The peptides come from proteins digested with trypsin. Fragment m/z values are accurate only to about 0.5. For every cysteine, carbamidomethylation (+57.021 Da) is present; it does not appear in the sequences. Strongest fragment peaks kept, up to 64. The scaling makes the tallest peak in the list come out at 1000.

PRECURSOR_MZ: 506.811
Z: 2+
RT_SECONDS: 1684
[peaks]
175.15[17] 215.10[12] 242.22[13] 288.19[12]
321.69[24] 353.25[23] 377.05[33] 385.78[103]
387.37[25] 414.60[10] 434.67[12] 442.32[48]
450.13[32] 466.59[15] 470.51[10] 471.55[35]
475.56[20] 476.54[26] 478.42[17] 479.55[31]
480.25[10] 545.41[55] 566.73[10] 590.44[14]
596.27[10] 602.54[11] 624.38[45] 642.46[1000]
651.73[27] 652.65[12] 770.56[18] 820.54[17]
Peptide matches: {"ELKPGTVIR": "probable", "KLESLAPVR": "outside chance"}
Mods: none
Elemental formula: C45H81N13O13
Calculated monoisotopic mass: 1011.6077 Da
Backbone bonds with an ion: 6 of 8
Neutral mass: 1011.607 Da
Order taken from the database: G5-T6, V7-I8
Matched peaks, taking the likeliest candidate:
| m/z | ion |
|---|---|
| 175.15 | y1 |
| 321.69 | y6 2+ |
| 353.25 | b3-H2O |
| 385.78 | y7 2+ |
| 387.37 | y3 |
| 442.32 | y8 2+ |
| 545.41 | y5 |
| 624.38 | y6-H2O |
| 642.46 | y6 |